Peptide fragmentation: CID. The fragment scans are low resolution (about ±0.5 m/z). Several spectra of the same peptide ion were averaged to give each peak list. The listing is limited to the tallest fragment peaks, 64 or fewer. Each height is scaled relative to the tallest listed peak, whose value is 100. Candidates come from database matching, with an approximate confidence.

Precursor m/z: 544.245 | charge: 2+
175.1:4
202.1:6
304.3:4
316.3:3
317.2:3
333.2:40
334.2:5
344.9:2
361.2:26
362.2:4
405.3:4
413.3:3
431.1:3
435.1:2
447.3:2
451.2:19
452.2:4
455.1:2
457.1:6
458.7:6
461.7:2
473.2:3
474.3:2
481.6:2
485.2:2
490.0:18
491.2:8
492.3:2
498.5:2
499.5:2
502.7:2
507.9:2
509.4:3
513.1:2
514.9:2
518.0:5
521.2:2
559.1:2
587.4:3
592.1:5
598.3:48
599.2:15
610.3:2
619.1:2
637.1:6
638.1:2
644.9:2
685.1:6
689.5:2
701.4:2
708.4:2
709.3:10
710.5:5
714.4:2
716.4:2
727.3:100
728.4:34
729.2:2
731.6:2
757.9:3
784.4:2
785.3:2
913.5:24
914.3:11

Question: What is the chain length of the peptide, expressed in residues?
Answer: 11 residues in total.

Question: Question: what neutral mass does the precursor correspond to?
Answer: 1086.475 Da, calculated as (m/z − 1.00728) × 2.

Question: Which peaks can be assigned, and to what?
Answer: y1 = 175.1 | b3 = 304.3 | a4 = 333.2 | b4 = 361.2 | b4 isotope = 362.2 | b5 = 490.0 | b6 = 587.4 | y6 = 598.3 | y6 isotope = 599.2 | y7-H2O = 709.3 | y7 = 727.3 | y7 isotope = 728.4 | b10 = 913.5

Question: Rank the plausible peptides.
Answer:
1) TAMGEPGPDGR (98%)

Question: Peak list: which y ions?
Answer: y1, y6 and y7.